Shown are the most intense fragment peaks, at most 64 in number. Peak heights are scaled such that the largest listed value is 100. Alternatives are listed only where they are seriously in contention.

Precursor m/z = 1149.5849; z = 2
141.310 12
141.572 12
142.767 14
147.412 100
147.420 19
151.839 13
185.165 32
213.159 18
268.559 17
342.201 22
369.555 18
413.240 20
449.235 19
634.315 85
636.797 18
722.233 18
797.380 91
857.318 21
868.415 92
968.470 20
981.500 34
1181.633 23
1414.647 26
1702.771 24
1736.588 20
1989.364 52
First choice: LVEAALDGYNATVLAYGQTGSGK (90%)
Mods: none; Theoretical neutral mass: 2297.1539 Da; Error: +0.6 ppm; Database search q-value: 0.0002; Measured neutral mass: 2297.155 Da; Stretches of unproven order: L1-V2, A5-V13, G17-Q18, T19-K23
Labelled peaks: a2 = 185.165, b2 = 213.159, b3 = 342.201, b4 = 413.240, y5 = 449.235, y7 = 634.315, y8 = 797.380, y9 = 868.415, y10 = 981.500

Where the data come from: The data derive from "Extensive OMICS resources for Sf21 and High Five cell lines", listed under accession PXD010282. Species in the dataset: Spodoptera frugiperda and Trichoplusia ni. Proteins were subjected to digestion with trypsin. These are deconvoluted peaks, so an ion of higher charge, the precursor included, can appear at its 1+ m/z.